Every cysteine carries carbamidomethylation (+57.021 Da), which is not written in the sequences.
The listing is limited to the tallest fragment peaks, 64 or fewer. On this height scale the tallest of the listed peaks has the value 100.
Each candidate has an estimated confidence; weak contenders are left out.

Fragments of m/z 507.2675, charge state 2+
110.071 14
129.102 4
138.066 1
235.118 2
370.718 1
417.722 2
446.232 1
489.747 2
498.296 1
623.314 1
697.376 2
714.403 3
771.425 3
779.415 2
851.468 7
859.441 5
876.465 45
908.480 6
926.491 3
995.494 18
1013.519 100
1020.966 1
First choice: HPRKFGQGS
Confidence: 99%
Modified residues: none
Elemental formula: C44H68N16O12
Monoisotopic mass: 1012.5203 Da
Mass error: +0.2 ppm
Intensity explained: 84%
Cleavages seen: 5 of 8
Protein match: Small ribosomal subunit protein uS14 (RPS29, P62273)
Protein positions: 10-18
Order taken from the database: K4-Q7
Matched peaks: 623.31: y6, 779.42: y7, 876.47: y8, 235.12: b2, 851.47: b7, 908.48: b8, 859.44: y8-NH3, 417.72: b7-NH3^2, 446.23: b8-NH3^2, 1013.52: parent, 714.40: internal-PRKFGQ, 110.07: immonium H

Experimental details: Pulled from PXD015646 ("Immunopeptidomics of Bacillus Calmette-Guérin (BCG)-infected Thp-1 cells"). Sample conditions: organism: Homo sapiens infected with Mycobacterium bovis BCG; strain: THP-1; material: macrophage-like cells (PMA-differentiated); treatment: infection with BCG-GFP; extract: HLA class I-bound peptides (W6/32 immunoprecipitation); fraction: pooled even HPLC fractions. Enzyme field: none; sample not digested. The instrument was Orbitrap Fusion Lumos.